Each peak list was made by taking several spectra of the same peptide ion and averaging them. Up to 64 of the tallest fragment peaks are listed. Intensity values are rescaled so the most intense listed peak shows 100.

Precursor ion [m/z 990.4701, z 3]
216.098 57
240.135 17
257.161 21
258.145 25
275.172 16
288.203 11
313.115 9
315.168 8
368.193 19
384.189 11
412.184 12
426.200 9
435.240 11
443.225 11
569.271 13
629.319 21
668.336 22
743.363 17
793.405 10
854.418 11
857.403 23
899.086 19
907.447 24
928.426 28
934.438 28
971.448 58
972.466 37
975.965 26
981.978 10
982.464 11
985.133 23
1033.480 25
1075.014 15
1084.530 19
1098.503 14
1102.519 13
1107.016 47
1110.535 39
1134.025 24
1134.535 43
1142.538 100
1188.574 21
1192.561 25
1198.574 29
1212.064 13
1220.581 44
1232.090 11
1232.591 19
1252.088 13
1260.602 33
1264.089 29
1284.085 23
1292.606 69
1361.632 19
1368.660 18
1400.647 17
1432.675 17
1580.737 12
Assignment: GLSQGSGVAFDNEKFAYNINNNGHM[Oxidation]LR
Posterior probability: 0.99
Monoisotopic mass: 2968.3886 Da | From protein: Maltoporin (lamB, P02943) | Species: Escherichia coli
Peaks accounted for: 288.203 y(2) +LR; 435.240 y(3) +M[Oxidation]; 629.319 y(5) +GH; 315.168 y(5)²⁺; 743.363 y(6) +N; 857.403 y(7) +N; 971.448 y(8) +N; 1084.530 y(9) +I; 1198.574 y(10) +N; 1361.632 y(11) +Y; 1432.675 y(12) +A; 854.418 y(14)²⁺ +KF; 975.965 y(16)²⁺ +NE; 1033.480 y(17)²⁺ +D; 1107.016 y(18)²⁺ +F; 1142.538 y(19)²⁺ +A; 1220.581 y(21)²⁺ +GV; 1264.089 y(22)²⁺ +S; 1292.606 y(23)²⁺ +G; 258.145 b(3) +GLS; 443.225 b(5) +QG; 793.405 y(7)-CH4SO; 907.447 y(8)-CH4SO; 1368.660 y(12)-CH4SO; 1075.014 y(18)-CH4SO²⁺; 1098.503 y(18)-NH3²⁺; 1110.535 y(19)-CH4SO²⁺; 1134.025 y(19)-NH3²⁺; 1188.574 y(21)-CH4SO²⁺; 1212.064 y(21)-NH3²⁺; 1232.090 y(22)-CH4SO²⁺; 1260.602 y(23)-CH4SO²⁺; 1284.085 y(23)-NH3²⁺; 240.135 b(3)-H2O; 368.193 b(4)-H2O; 426.200 b(5)-NH3; 569.271 b(7)-H2O; 668.336 b(8)-H2O; 934.438 b(18)-H2O²⁺; 216.098 internal SQ; 972.466 y(8) 13C; 1134.535 y(19)-NH3²⁺ 13C; 1232.591 y(22)-CH4SO²⁺ 13C

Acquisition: This one is from Escherichia coli. Ion dissociation was performed by HCD.